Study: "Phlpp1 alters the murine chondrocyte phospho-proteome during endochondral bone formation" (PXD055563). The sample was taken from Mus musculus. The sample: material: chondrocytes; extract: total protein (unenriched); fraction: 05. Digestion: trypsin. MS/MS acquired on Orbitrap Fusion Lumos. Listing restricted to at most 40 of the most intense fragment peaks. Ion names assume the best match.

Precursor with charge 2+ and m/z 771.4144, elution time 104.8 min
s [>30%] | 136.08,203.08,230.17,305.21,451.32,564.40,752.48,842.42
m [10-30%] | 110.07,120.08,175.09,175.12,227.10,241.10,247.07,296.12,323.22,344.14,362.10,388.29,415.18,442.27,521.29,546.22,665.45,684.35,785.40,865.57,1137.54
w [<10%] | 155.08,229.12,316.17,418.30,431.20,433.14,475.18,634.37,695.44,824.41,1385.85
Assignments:
451.32	y1
752.48	y4
564.40	y2
203.08	b2
305.21	cleaved tag
175.09	a2
344.14	internal LDD
665.45	y3
865.57	y5
362.10	internal DDM
546.22	b5
415.18	internal ALDD
247.07	internal DM
475.18	internal LDDM
431.20	b4
229.12	internal LD
316.17	b3
Candidate: MALDDMISTLK(tmtpro)
Reliability: 99%
Modified residues: a TMTpro tag on K11 | Monoisotopic mass: 1540.8165 Da | Mass error: -1.5 ppm | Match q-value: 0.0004 | Source protein: T-complex protein 1 subunit gamma (Cct3, P80318) | Position in protein: 128-138 | Taxon: Mus musculus | Precursor neutral mass: 1540.814 Da | Stretches of unproven order: M1-A2